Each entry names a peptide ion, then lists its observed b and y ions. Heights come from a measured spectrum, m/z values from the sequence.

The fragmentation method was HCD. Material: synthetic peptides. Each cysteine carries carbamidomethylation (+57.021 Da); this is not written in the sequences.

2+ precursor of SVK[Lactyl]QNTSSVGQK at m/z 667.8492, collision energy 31
147.11, 57 <y1>
187.11, 13 <b2>
332.19, 35 <y3>
365.69, 2 <b6^2>
387.22, 40 <b3>
409.21, 8 <b7^2>
431.26, 12 <y4>
515.28, 4 <b4>
518.29, 6 <y5>
574.80, 23 <y10^2>
605.33, 13 <y6>
624.33, 100 <y11^2>
629.33, 1 <b5>
706.37, 21 <y7>
730.37, 4 <b6>
817.41, 7 <b7>
820.42, 34 <y8>
904.44, 2 <b8>
948.47, 43 <y9>
1003.51, 1 <b9>
1148.59, 12 <y10>

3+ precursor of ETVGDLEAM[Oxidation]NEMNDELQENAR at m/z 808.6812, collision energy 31
175.12, 23 <y1>
231.10, 100 <b2>
246.16, 12 <y2>
330.17, 4 <b3>
360.20, 19 <y3>
365.70, 5 <y6^2>
387.19, 4 <b4>
489.24, 24 <y4>
502.21, 5 <b5>
610.27, 1 <y10^2>
615.30, 2 <b6>
617.30, 36 <y5>
730.38, 33 <y6>
744.34, 10 <b7>
815.38, 2 <b8>
840.85, 1 <y14^2>
859.43, 16 <y7>
905.37, 2 <y15^2>
962.41, 6 <b9>
974.45, 14 <y8>
1047.94, 1 <y18^2>
1076.46, 1 <b10>
1088.50, 33 <y9>
1097.47, 1 <y19^2>
1148.00, 2 <y20^2>
1205.50, 1 <b11>
1219.54, 19 <y10>
1348.58, 5 <y11>
1462.62, 5 <y12>

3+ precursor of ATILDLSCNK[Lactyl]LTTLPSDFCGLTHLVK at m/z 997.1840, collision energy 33
147.11, 28 <y1>
173.09, 73 <b2>
246.18, 29 <y2>
286.18, 100 <b3>
359.27, 28 <y3>
399.26, 46 <b4>
496.32, 64 <y4>
514.29, 73 <b5>
597.37, 79 <y5>
627.37, 27 <b6>
710.46, 12 <y6>
714.40, 12 <b7>
767.48, 71 <y7>
1140.55, 7 <b20^2>
1247.61, 35 <b22^2>
1296.15, 6 <y22^2>
1352.69, 7 <y23^2>

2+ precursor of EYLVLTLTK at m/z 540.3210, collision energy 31
147.11, 30 <y1>
248.16, 43 <y2>
293.11, 34 <b2>
361.24, 26 <y3>
406.20, 16 <b3>
462.29, 48 <y4>
505.27, 10 <b4>
575.38, 100 <y5>
674.44, 79 <y6>
787.53, 34 <y7>
832.48, 1 <b7>
950.59, 1 <y8>

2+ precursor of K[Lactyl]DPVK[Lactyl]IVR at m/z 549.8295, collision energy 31
175.12, 22 <y1>
274.19, 7 <y2>
294.20, 1 <y4^2>
316.15, 32 <b2>
343.73, 1 <y5^2>
387.27, 10 <y3>
392.26, 54 <y6^2>
413.20, 2 <b3>
449.77, 1 <y7^2>
512.27, 1 <b4>
587.39, 18 <y4>
686.46, 9 <y5>
712.39, 2 <b5>
783.51, 100 <y6>
825.47, 1 <b6>
898.54, 14 <y7>

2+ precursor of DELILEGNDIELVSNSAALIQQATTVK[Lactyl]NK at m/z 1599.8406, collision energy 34
245.08, 55 <b2>
261.16, 24 <y2>
358.16, 100 <b3>
461.27, 87 <y3>
471.24, 54 <b4>
560.34, 23 <y4>
584.33, 21 <b5>
661.39, 27 <y5>
713.37, 12 <b6>
762.44, 35 <y6>
770.39, 6 <b7>
833.47, 33 <y7>
884.44, 6 <b8>
961.53, 19 <y8>
999.46, 18 <b9>
1089.59, 33 <y9>
1112.55, 5 <b10>
1202.67, 22 <y10>
1241.59, 6 <b11>
1315.76, 16 <y11>
1386.80, 14 <y12>
1457.83, 8 <y13>
1544.86, 5 <y14>
1658.91, 5 <y15>
1745.94, 24 <y16>
1845.01, 8 <y17>
1958.09, 3 <y18>

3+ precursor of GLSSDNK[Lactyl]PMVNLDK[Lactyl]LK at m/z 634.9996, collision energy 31
147.11, 68 <y1>
171.11, 78 <b2>
258.14, 22 <b3>
260.20, 18 <y2>
344.72, 3 <y5^2>
387.69, 6 <b7^2>
401.74, 4 <y6^2>
436.21, 16 <b8^2>
460.20, 1 <b5>
460.31, 37 <y3>
516.79, 4 <y8^2>
551.27, 3 <b10^2>
565.32, 32 <y9^2>
574.25, 8 <b6>
575.34, 95 <y4>
608.29, 1 <b11^2>
665.38, 18 <y10^2>
688.42, 68 <y5>
722.40, 17 <y11^2>
774.36, 18 <b7>
802.47, 100 <y6>
822.40, 2 <b14^2>
823.43, 5 <y13^2>
871.42, 11 <b8>
901.54, 66 <y7>
1002.46, 15 <b9>
1032.58, 15 <y8>
1101.52, 7 <b10>
1129.63, 77 <y9>
1558.81, 2 <y12>

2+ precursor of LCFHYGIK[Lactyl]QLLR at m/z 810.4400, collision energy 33
175.12, 41 <y1>
288.20, 15 <y2>
401.29, 6 <y3>
529.35, 10 <y4>
600.35, 34 <y9^2>
673.88, 9 <y10^2>
729.46, 21 <y5>
778.33, 7 <b6>
842.55, 7 <y6>
899.57, 83 <y7>
1062.63, 100 <y8>
1199.69, 40 <y9>
1346.76, 20 <y10>